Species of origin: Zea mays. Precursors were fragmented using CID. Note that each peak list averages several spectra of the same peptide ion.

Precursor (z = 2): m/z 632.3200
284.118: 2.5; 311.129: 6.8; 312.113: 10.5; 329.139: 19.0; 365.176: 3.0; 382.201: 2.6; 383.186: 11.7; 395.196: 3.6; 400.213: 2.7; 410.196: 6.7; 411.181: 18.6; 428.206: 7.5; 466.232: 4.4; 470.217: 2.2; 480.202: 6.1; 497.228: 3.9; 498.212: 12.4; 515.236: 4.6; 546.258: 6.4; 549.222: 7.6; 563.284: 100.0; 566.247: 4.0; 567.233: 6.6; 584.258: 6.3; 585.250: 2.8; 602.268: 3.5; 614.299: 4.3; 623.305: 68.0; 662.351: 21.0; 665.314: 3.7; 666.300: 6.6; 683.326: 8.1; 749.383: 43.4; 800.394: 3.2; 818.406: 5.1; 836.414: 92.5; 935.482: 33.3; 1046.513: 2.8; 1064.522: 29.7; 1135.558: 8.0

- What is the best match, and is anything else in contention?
  QAEVSSVPAYGR (confidence 99%)

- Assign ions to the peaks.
  563.28 y5, 836.41 y8, 623.31 prec-18(2+), 749.38 y7, 935.48 y9, 1064.52 y10, 662.35 y6, 329.14 b3, 411.18 b4-17, 498.21 b5-17, 312.11 b3-17, 683.33 b7-18, 1135.56 y11, 428.21 b4, 311.13 b3-18, 410.20 b4-18, 546.26 y5-17, 584.26 b6-18, 818.41 y8-18, 515.24 b5, 466.23 y4, 497.23 b5-18, 395.20 y3, 602.27 b6, 1046.51 y10-18, 400.21 a4